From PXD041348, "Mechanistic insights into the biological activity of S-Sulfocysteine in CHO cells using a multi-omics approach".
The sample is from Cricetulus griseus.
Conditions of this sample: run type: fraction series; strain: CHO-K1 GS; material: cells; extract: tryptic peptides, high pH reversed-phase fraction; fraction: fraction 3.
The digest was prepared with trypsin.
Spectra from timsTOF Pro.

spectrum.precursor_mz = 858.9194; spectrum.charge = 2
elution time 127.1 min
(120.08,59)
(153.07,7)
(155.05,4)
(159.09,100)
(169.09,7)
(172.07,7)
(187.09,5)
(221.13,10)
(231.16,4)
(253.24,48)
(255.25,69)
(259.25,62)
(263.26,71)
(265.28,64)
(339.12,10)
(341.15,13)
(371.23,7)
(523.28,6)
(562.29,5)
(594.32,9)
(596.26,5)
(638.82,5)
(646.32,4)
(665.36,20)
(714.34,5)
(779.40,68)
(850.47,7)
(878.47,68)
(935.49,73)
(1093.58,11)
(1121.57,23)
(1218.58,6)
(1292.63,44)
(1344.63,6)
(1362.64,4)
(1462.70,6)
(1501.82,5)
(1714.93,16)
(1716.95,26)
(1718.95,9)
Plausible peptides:
* [+304.2071]-MSAANVGWNGSTFA | 99%
PTMs: a TMTpro tag on the N-terminus
Share of listed intensity explained: 53%
Bond coverage: 8 of 13
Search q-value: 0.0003
Source protein: Macrophage migration inhibitory factor (Mif, G3HY08)
Protein's organism: Cricetulus griseus
Measured neutral mass: 1715.824 Da
Stretches of unproven order: M1-S2, N9-G10, S11-A14
What each peak is:
m/z 120.08: imm F
m/z 159.09: imm W
m/z 172.07: int(NG)
m/z 523.28: b2
m/z 594.32: b3
m/z 596.26: y6
m/z 665.36: b4
m/z 779.40: b5
m/z 850.47: a6
m/z 878.47: b6
m/z 935.49: b7
m/z 1093.58: a8
m/z 1121.57: b8
m/z 1218.58: b9-NH3
m/z 1292.63: b10
m/z 1362.64: b11-NH3
m/z 1462.70: b12-H2O